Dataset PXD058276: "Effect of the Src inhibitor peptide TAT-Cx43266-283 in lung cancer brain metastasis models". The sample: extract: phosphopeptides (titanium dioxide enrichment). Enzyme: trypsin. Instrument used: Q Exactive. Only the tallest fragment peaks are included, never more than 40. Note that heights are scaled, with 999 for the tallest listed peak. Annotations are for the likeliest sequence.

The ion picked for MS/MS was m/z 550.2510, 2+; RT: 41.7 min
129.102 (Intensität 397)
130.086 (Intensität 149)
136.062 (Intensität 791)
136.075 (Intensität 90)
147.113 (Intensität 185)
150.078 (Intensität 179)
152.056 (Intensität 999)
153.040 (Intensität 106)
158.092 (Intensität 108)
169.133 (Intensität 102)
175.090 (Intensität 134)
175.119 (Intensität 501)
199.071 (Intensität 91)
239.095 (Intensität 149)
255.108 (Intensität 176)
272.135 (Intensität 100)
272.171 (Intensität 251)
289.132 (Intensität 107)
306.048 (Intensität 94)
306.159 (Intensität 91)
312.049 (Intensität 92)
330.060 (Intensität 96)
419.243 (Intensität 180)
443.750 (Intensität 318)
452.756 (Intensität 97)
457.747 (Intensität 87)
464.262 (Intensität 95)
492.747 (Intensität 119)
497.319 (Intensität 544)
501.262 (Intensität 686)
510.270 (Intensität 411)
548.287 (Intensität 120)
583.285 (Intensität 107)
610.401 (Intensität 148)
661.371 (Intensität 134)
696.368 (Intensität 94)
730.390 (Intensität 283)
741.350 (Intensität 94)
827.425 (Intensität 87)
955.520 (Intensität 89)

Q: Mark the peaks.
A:
175.119 y1 +R
306.159 y2 +M
419.243 y3 +I
548.287 y4 +E
661.371 y5 +L
272.135 b2 +DR
158.092 y1-NH3
289.132 y2-NH3
730.390 y6-H3PO4
443.750 y7-H3PO4 2+
255.108 b2-NH3
583.285 b5-H3PO4
696.368 b6-H3PO4
501.262 precursor-H3PO4 2+

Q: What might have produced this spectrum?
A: DRS(+79.97)LEIMR (99%)

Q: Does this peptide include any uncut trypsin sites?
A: No cut occurred after R2, so the count is 1.

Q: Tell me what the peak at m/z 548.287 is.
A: The annotation at m/z 548.287 is y4, which stands for the last 4 residues (EIMR), charge 1+.

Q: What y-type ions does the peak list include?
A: y1, y2, y3, y4 and y5.